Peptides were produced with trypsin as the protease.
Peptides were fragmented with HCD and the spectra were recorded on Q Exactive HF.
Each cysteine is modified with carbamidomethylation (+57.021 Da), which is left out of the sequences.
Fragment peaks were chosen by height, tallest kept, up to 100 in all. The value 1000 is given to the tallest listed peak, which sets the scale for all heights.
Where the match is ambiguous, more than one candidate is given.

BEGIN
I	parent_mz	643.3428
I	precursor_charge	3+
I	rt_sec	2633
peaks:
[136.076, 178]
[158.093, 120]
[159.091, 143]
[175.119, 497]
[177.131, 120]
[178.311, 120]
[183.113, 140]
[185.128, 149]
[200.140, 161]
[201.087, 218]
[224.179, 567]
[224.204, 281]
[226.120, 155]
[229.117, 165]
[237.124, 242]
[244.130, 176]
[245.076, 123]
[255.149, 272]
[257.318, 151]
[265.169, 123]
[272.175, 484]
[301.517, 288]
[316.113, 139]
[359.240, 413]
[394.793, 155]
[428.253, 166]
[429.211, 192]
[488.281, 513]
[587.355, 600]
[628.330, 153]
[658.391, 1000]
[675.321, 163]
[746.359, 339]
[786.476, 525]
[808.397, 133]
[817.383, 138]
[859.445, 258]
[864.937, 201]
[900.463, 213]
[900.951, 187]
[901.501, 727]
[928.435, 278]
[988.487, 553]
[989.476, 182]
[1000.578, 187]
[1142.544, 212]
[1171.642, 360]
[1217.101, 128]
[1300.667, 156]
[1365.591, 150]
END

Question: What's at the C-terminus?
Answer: The residue is arginine (R).

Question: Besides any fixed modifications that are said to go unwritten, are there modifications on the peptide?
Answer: No.

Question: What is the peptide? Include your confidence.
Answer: KALDEAEGNVDKAVEALR [high, 99%]

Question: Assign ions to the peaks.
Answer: y1-NH3 (158.093), y1 (175.119), b2-NH3 (183.113), internal AL (185.128), b2 (200.140), internal EA (201.087), internal LD (229.117), internal DK (244.130), internal DE (245.076), internal DEA (316.113), y3 (359.240), b4 (428.253), y4 (488.281), y5 (587.355), b6 (628.330), y6 (658.391), y7 (786.476), y15²⁺ (808.397), y16²⁺ (864.937), y17²⁺ (900.463), y8 (901.501), b9 (928.435), y9 (1000.578), b11 (1142.544), y11 (1171.642), y12 (1300.667)
Probable co-eluting peptide: WIEIACATPAR (2+), giving b3 (429.211), y6 (675.321), y7 (746.359), y8 (859.445), y9 (988.487)